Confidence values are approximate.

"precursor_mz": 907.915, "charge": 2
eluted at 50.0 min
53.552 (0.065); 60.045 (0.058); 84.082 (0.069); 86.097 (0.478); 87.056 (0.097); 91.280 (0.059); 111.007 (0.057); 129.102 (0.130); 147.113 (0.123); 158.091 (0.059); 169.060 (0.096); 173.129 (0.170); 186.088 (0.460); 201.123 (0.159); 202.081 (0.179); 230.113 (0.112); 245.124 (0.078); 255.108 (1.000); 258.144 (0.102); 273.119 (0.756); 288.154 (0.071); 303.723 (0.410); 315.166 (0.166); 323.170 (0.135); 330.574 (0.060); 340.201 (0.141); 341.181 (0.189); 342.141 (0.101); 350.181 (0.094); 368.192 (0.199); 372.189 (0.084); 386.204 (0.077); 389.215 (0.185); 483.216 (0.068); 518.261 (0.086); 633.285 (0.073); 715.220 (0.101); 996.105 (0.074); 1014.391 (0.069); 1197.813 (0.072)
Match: ANSISNLM(+15.99)STFDENQK, probability 0.90
Modified residues: oxidation on M8
Elemental formula: C74H119N21O30S
Calculated monoisotopic mass: 1813.8152 Da
Explained intensity: 73%
Backbone bonds with an ion: 7 of 15
Neutral mass: 1813.815 Da
Stretches of unproven order: A1-N2, S5-F11, N14-Q15
Peaks accounted for:
147.113  y1
389.215  y3
518.261  y4
633.285  y5
186.088  b2
273.119  b3
386.204  b4
129.102  y1-H2O
258.144  y2-NH3
372.189  y3-NH3
169.060  b2-NH3
255.108  b3-H2O
368.192  b4-H2O
158.091  a2
245.124  a3
173.129  int(SI-CO)
201.123  int(SI)
202.081  int(NS)
288.154  int(SIS)
315.166  int(NSI)
60.045  imm(S)
84.082  imm(K-NH3)
86.097  imm(L/I)
87.056  imm(N)

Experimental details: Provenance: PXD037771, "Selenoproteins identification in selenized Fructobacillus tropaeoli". Organism of origin: Fructobacillus tropaeoli. Recorded for this sample: strain: CRL 2034; material: cell-free extract; medium: MRSf; time: 24 h growth; extract: size-exclusion chromatography selenium peak fraction, trypsin digest. Proteins were subjected to digestion with trypsin. MS instrument: Q Exactive HF | fragmentation: HCD.